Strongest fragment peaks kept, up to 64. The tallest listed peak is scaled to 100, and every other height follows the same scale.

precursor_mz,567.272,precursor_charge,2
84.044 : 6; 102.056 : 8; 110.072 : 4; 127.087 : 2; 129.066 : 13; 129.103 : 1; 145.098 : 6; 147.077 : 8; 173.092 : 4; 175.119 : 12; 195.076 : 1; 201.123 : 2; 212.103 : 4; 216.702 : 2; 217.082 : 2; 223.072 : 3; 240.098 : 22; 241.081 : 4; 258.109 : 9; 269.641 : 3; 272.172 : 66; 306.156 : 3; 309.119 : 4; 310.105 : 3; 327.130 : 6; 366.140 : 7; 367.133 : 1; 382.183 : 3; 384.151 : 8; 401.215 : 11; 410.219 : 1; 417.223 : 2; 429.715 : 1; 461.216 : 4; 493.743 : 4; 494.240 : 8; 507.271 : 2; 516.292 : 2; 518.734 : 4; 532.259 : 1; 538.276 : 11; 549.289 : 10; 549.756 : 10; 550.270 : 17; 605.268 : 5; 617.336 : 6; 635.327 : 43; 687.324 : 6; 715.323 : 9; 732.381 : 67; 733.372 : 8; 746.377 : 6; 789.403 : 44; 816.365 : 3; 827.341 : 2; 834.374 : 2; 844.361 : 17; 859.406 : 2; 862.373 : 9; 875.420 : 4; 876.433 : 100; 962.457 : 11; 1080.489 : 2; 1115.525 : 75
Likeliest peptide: EQSGPPHEPR
Estimated probability: 99%
Also possible: none
Elemental formula: C47H72N16O17 | Monoisotopic mass: 1132.5261 Da | Source protein: Double-stranded RNA-specific adenosine deaminase (ADAR, P55265) | Taxon: Homo sapiens | Measured neutral mass: 1132.529 Da
Assigned peaks: 876.433 (y8), 732.381 (y6), 272.172 (y2), 789.403 (y7), 635.327 (y5), 240.098 (b2-H2O), 844.361 (b8-H2O), 175.119 (y1), 401.215 (y3), 538.276 (y4), 258.109 (b2), 715.323 (b7-H2O), 862.373 (b8), 102.056 (a1), 494.240 (y9-NH3++), 384.151 (b4-H2O), 84.044 (Imm-E-H2O), 327.130 (b3-H2O), 110.072 (Imm-H), 493.743 (y9-H2O++), 241.081 (b2-NH3), 461.216 (PPHE internal), 834.374 (a8), 859.406 (y8-NH3), 429.715 (y8-H2O++)

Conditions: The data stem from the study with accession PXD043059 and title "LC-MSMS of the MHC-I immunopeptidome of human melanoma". Sample species: Homo sapiens. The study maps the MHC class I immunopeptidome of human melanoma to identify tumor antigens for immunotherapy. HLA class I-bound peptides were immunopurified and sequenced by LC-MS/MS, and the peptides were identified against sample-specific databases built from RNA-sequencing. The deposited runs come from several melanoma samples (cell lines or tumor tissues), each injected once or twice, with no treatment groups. Conditions of this sample: extract: MHC class I immunoprecipitated peptides. Protease treatment was omitted before the peptides were measured. The mass spectrometer used for acquisition was orbitrap.